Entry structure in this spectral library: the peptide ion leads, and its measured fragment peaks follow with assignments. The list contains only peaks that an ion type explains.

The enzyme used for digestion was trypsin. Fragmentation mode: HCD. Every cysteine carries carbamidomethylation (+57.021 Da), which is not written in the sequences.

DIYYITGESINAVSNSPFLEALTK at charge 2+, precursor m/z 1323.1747
201.124 : 226 "a2"
215.140 : 59 "int. IT"
229.118 : 161 "b2"
248.161 : 145 "y2"
277.157 : 53 "int. IY"
299.139 : 119 "int. YY-CO"
327.134 : 124 "int. YY"
361.245 : 112 "y3"
378.202 : 54 "int. YIT"
392.183 : 1000 "b3"
432.281 : 247 "y4"
487.256 : 71 "int. PFLE"
527.252 : 109 "a4"
555.246 : 619 "b4"
558.294 : 72 "int. PFLEA"
561.323 : 204 "y5"
640.334 : 105 "a5"
668.332 : 193 "b5"
674.408 : 118 "y6"
769.374 : 133 "b6"
808.385 : 57 "b7-H2O"
826.403 : 59 "b7"
918.531 : 424 "y8"
955.444 : 137 "b8"
1005.562 : 296 "y9"
1024.462 : 107 "b9-H2O"
1119.609 : 152 "y10"
1206.639 : 714 "y11"
1305.705 : 340 "y12"
1340.638 : 98 "b12"
1473.764 : 55 "y14-NH3"
1490.787 : 572 "y14"
1603.868 : 146 "y15"
1690.917 : 266 "y16"
1859.956 : 57 "y18-NH3"
1960.985 : 78 "y19-NH3"
1978.014 : 325 "y19"
2091.084 : 64 "y20"
Estimated probability: 99%

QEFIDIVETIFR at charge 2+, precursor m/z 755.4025
175.119 : 79 "y1"
229.117 : 72 "int. ID"
230.114 : 197 "a2"
240.099 : 233 "b2-H2O"
241.082 : 94 "b2-NH3"
258.109 : 322 "b2"
322.187 : 79 "y2"
376.188 : 93 "int. FID"
387.165 : 135 "b3-H2O"
388.151 : 168 "b3-NH3"
405.178 : 173 "b3"
501.237 : 93 "b4-NH3"
536.321 : 150 "y4"
615.284 : 54 "b5-H2O"
616.267 : 101 "b5-NH3"
665.365 : 304 "y5"
746.398 : 239 "precursor-H2O++"
764.432 : 521 "y6"
877.516 : 440 "y7"
992.543 : 1000 "y8"
1105.632 : 314 "y9"
1252.696 : 418 "y10"
Estimated probability: 99%

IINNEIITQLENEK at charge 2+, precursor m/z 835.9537
199.181 : 970 "a2"
215.139 : 81 "int. IT"
216.099 : 120 "int. NE-CO"
226.083 : 114 "int. NE-H2O"
227.176 : 358 "b2"
228.136 : 141 "int. IN"
229.094 : 471 "int. NN"
230.114 : 91 "int. TQ"
244.094 : 296 "int. NE"
341.220 : 156 "b3"
343.198 : 110 "int. ITQ"
357.177 : 131 "int. NEI"
358.135 : 403 "int. NNE"
390.198 : 255 "y3"
471.221 : 341 "int. INNE"
501.228 : 96 "y4-H2O"
502.209 : 82 "y4-NH3"
519.239 : 281 "y4"
567.280 : 248 "b5-NH3"
584.304 : 382 "b5"
632.328 : 360 "y5"
743.362 : 117 "y6-NH3"
760.383 : 150 "y6"
861.432 : 874 "y7"
974.520 : 1000 "y8"
1087.603 : 560 "y9"
1216.645 : 159 "y10"
1330.684 : 177 "y11"
1444.736 : 354 "y12"
Estimated probability: 99%